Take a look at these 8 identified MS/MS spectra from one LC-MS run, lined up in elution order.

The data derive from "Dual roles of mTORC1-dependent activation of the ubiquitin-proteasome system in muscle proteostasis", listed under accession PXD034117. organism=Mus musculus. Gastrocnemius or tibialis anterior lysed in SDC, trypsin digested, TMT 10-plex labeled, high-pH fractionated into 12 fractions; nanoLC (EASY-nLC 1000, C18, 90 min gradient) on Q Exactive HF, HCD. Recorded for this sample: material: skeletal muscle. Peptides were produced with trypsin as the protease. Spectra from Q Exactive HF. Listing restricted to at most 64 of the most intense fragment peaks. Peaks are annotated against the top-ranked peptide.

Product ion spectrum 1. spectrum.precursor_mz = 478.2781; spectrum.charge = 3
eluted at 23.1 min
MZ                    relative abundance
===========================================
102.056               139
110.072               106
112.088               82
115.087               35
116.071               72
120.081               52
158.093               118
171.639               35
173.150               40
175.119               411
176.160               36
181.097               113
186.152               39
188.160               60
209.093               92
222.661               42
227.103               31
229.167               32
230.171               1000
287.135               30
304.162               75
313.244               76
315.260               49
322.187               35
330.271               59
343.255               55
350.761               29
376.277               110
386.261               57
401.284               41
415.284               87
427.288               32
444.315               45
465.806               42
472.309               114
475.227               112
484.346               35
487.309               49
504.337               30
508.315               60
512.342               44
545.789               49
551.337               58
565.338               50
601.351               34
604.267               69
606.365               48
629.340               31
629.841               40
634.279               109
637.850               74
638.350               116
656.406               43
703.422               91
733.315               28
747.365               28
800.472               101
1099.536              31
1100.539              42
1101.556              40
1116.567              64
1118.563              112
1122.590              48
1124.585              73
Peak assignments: 175.119 is y1 +R | 304.162 is y2 +E | 475.227 is y4 +GN | 604.267 is y5 +E | 733.315 is y6 +E | 545.789 is y7^2+ +K[TMT6plex] | 343.255 is b1 +[TMT6plex]-L | 350.761 is b2^2+ +K[TMT6plex] | 415.284 is b3^2+ +E | 508.315 is b5^2+ +EG | 565.338 is b6^2+ +N | 158.093 is y1-17 | 287.135 is y2-17 | 315.260 is a1 | 102.056 is immonium E | 112.088 is immonium R-17 | 230.171 is intact tag
Proposed sequence: [TMT6plex]-LK[TMT6plex]EEGNER
Reliability: almost certain, 99%
Modified residues: a TMT 6/10/11-plex tag on the N-terminus and a TMT 6/10/11-plex tag on K2
Mass error: +2.6 ppm
Protein's organism: Mus musculus

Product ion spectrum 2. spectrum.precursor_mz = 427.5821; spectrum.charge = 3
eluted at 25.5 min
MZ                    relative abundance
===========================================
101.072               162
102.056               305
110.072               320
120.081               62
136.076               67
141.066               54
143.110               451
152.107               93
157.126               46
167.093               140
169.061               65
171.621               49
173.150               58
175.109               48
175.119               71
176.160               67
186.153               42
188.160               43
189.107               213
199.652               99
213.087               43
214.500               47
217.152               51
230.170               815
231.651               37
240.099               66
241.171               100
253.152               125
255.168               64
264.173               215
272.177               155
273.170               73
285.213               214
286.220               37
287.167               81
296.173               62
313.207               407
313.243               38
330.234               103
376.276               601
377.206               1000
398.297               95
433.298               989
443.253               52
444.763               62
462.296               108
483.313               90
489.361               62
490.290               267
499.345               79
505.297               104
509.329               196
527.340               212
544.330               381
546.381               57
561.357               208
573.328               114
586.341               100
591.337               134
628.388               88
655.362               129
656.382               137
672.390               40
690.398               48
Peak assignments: 376.276 is y1 +K[TMT6plex] | 433.298 is y2 +G | 217.152 is y2^2+ | 561.357 is y3 +Q | 690.398 is y4 +E | 377.206 is b1 +[TMT6plex]-M[Oxidation] | 490.290 is b2 +L | 591.337 is b3 +T | 544.330 is y3-17 | 672.390 is y4-18 | 527.340 is b3-64 | 573.328 is b3-18 | 656.382 is b4-64 | 462.296 is a2 | 101.072 is immonium Q | 102.056 is immonium E | 230.170 is intact tag
Proposed sequence: [TMT6plex]-M[Oxidation]LTEQGK[TMT6plex]
Reliability: almost certain, 99%
Modified residues: a TMT 6/10/11-plex tag on the N-terminus, oxidation on M1 and a TMT 6/10/11-plex tag on K7
Mass error: +2.6 ppm
Protein's organism: Mus musculus

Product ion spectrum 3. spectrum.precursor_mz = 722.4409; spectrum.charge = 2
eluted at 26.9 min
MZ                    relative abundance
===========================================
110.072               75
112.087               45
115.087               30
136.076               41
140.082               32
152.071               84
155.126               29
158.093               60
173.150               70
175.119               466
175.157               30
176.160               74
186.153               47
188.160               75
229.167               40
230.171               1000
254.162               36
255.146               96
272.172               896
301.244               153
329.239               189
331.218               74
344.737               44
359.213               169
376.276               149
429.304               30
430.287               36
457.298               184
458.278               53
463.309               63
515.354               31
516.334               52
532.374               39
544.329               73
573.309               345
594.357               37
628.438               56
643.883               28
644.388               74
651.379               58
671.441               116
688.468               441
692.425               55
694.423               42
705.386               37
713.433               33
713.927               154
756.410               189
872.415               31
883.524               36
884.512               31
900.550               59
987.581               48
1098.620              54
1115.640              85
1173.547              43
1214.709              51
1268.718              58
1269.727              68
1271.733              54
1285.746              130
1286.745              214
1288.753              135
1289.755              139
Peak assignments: 175.119 is y1 +R | 532.374 is y2 +K[TMT6plex] | 688.468 is y4 +GV | 344.737 is y4^2+ | 900.550 is y6 +PD | 987.581 is y7 +S | 1115.640 is y8 +Q | 329.239 is b1 +[TMT6plex]-V | 457.298 is b2 +Q | 544.329 is b3 +S | 756.410 is b5 +PD | 158.093 is y1-17 | 515.354 is y2-17 | 671.441 is y4-17 | 883.524 is y6-17 | 1098.620 is y8-17 | 301.244 is a1 | 429.304 is a2 | 516.334 is a3 | 713.433 is parent-18^2+ | 713.927 is parent-17^2+ | 112.087 is immonium R-17 | 230.171 is intact tag
Proposed sequence: [TMT6plex]-VQSPDGVK[TMT6plex]R
Reliability: almost certain, 99%
Modified residues: a TMT 6/10/11-plex tag on the N-terminus and a TMT 6/10/11-plex tag on K8
Mass error: +4.2 ppm
Protein's organism: Mus musculus

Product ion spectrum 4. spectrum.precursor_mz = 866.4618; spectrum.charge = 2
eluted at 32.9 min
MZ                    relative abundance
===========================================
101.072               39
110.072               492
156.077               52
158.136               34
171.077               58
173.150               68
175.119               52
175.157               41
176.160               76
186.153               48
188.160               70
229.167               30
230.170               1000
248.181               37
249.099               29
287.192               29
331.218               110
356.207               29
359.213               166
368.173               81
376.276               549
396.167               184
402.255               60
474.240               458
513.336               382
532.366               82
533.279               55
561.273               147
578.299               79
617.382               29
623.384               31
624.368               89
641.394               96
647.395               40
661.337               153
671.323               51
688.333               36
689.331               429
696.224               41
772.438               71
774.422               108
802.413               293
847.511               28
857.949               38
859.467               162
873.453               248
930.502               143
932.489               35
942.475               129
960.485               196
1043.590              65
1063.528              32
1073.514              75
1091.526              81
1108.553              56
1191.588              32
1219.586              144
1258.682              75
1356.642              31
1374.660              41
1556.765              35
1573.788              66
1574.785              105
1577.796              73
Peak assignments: 376.276 is y1 +K[TMT6plex] | 513.336 is y2 +H | 641.394 is y3 +Q | 772.438 is y4 +M | 859.467 is y5 +S | 930.502 is y6 +A | 1043.590 is y7 +L | 1258.682 is y9 +SQ | 359.213 is b1 +[TMT6plex]-E | 474.240 is b2 +D | 561.273 is b3 +S | 689.331 is b4 +Q | 802.413 is b5 +L | 873.453 is b6 +A | 960.485 is b7 +S | 1091.526 is b8 +M | 1219.586 is b9 +Q | 1356.642 is b10 +H | 623.384 is y3-18 | 624.368 is y3-17 | 671.323 is b4-18 | 942.475 is b7-18 | 1073.514 is b8-18 | 331.218 is a1 | 533.279 is a3 | 661.337 is a4 | 774.422 is a5 | 932.489 is a7 | 1063.528 is a8 | 1191.588 is a9 | 857.949 is parent-17^2+ | 101.072 is immonium Q | 110.072 is immonium H | 230.170 is intact tag
Proposed sequence: [TMT6plex]-EDSQLASMQHK[TMT6plex]
Reliability: almost certain, 99%
Modified residues: a TMT 6/10/11-plex tag on the N-terminus and a TMT 6/10/11-plex tag on K11
Mass error: +3.7 ppm
Protein's organism: Mus musculus

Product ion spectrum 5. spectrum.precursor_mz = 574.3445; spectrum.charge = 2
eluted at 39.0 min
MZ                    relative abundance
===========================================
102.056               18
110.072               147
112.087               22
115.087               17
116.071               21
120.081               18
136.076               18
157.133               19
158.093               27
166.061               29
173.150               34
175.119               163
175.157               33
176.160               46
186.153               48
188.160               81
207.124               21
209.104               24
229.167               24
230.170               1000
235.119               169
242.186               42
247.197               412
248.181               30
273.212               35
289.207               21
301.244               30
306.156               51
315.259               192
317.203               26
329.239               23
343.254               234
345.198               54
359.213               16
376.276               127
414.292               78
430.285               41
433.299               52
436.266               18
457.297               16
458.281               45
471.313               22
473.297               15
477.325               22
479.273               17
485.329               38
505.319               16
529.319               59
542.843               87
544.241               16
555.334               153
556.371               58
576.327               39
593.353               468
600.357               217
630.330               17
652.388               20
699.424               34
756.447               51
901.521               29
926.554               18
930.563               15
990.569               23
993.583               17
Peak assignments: 175.119 is y1 +R | 593.353 is y5 | 343.254 is b1 +[TMT6plex]-I | 555.334 is b3 +PD | 652.388 is b4 +P | 158.093 is y1-17 | 479.273 is y4-17 | 576.327 is y5-17 | 315.259 is a1 | 306.156 is int(PHA) | 110.072 is immonium H | 112.087 is immonium R-17 | 230.170 is intact tag
Proposed sequence: [TMT6plex]-IPDPHALR
Reliability: highly likely, 90%
Modified residues: a TMT 6/10/11-plex tag on the N-terminus
Mass error: +2.8 ppm
Protein's organism: Mus musculus

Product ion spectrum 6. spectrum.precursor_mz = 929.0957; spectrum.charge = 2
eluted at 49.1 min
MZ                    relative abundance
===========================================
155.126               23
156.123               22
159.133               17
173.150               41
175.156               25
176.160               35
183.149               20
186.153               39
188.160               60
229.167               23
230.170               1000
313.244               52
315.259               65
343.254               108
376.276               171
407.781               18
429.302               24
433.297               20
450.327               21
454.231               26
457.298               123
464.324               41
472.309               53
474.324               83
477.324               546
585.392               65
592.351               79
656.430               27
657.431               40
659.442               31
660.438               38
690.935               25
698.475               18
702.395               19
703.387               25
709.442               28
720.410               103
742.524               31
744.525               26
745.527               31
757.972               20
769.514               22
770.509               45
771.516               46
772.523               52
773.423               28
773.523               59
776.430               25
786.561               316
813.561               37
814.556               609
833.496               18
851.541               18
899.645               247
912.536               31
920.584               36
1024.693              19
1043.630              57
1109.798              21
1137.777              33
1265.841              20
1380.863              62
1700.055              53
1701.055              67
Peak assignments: 376.276 is y1 +K[TMT6plex] | 477.324 is y2 +T | 592.351 is y3 +D | 720.410 is y4 +Q | 833.496 is y5 +I | 1043.630 is y7 +IP | 757.972 is y9^2+ +NK[TMT6plex] | 343.254 is b1 +[TMT6plex]-L | 457.298 is b2 +N | 814.556 is b3 +K[TMT6plex] | 1024.693 is b5 +IP | 1137.777 is b6 +I | 1265.841 is b7 +Q | 1380.863 is b8 +D | 690.935 is b8^2+ | 702.395 is y4-18 | 703.387 is y4-17 | 912.536 is y6-18 | 315.259 is a1 | 429.302 is a2 | 786.561 is a3 | 920.584 is parent-17^2+ | 454.231 is int(PIQD) | 472.309 is int(NK[TMT6plex]) | 585.392 is int(NK[TMT6plex]I) | 230.170 is intact tag
Proposed sequence: [TMT6plex]-LNK[TMT6plex]IPIQDTK[TMT6plex]
Reliability: almost certain, 99%
Modified residues: a TMT 6/10/11-plex tag on the N-terminus, a TMT 6/10/11-plex tag on K3 and a TMT 6/10/11-plex tag on K10
Mass error: +3.5 ppm
Protein's organism: Mus musculus

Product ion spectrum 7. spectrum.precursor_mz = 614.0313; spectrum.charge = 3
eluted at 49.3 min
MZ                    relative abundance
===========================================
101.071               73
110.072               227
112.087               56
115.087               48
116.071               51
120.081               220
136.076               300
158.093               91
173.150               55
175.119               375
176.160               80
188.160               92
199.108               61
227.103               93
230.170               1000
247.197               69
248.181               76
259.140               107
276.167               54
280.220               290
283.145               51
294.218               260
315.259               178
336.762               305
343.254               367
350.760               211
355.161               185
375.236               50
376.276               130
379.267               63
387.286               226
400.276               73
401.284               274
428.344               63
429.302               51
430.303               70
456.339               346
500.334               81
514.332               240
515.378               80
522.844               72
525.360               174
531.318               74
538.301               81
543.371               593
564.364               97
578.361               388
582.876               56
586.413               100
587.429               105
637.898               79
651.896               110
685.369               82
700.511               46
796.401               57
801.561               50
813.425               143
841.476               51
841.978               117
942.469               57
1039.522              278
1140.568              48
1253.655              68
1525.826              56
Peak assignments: 175.119 is y1 +R | 276.167 is y2 +T | 375.236 is y3 +V | 538.301 is y4 +Y | 685.369 is y5 +F | 813.425 is y6 +Q | 942.469 is y7 +E | 1039.522 is y8 +P | 1140.568 is y9 +T | 1253.655 is y10 +L | 587.429 is b1 +[TMT6plex]-K[TMT6plex] | 294.218 is b1^2+ | 700.511 is b2 +L | 350.760 is b2^2+ | 801.561 is b3 +T | 401.284 is b3^2+ | 514.332 is b5^2+ +PE | 578.361 is b6^2+ +Q | 651.896 is b7^2+ +F | 158.093 is y1-17 | 259.140 is y2-17 | 796.401 is y6-17 | 355.161 is int(PEQ) | 101.071 is immonium Q | 112.087 is immonium R-17 | 120.081 is immonium F | 136.076 is immonium Y | 230.170 is intact tag
Proposed sequence: [TMT6plex]-K[TMT6plex]LTPEQFYVTR
Reliability: almost certain, 99%
Modified residues: a TMT 6/10/11-plex tag on the N-terminus and a TMT 6/10/11-plex tag on K1
Mass error: +3.3 ppm
Protein's organism: Mus musculus

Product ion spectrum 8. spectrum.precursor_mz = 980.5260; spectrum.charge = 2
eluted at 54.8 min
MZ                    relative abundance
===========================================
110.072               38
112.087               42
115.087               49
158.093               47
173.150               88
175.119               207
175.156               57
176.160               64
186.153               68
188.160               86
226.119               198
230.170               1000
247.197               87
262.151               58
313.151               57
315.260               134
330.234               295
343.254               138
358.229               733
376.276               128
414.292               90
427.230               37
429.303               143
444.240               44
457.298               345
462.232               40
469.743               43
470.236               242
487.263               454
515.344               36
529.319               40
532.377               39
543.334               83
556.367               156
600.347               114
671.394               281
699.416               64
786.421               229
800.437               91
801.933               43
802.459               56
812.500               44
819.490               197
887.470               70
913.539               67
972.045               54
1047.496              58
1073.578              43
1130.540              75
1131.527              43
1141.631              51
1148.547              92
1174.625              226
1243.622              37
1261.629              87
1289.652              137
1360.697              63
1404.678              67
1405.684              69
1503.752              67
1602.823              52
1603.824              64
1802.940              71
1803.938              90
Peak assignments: 175.119 is y1 +R | 262.151 is y2 +S | 487.263 is y4 +PQ | 600.347 is y5 +I | 699.416 is y6 +V | 812.500 is y7 +L | 913.539 is y8 +T | 1073.578 is y9 +C[Carbamidomethyl] | 1174.625 is y10 +T | 1289.652 is y11 +D | 1404.678 is y12 +D | 1503.752 is y13 +V | 1602.823 is y14 +V | 358.229 is b1 +[TMT6plex]-Q | 457.298 is b2 +V | 556.367 is b3 +V | 671.394 is b4 +D | 786.421 is b5 +D | 887.470 is b6 +T | 1047.496 is b7 +C[Carbamidomethyl] | 1148.547 is b8 +T | 1261.629 is b9 +L | 1360.697 is b10 +V | 158.093 is y1-17 | 470.236 is y4-17 | 1130.540 is b8-18 | 1131.527 is b8-17 | 1243.622 is b9-18 | 330.234 is a1 | 429.303 is a2 | 226.119 is int(PQ) | 313.151 is int(PQS) | 112.087 is immonium R-17 | 230.170 is intact tag | 1405.684 is y12 isotope | 1603.824 is y14 isotope
Proposed sequence: [TMT6plex]-QVVDDTC[Carbamidomethyl]TLVIPQSR
Reliability: almost certain, 99%
Modified residues: a TMT 6/10/11-plex tag on the N-terminus and carbamidomethylation on C7
Mass error: +3.9 ppm
Protein's organism: Mus musculus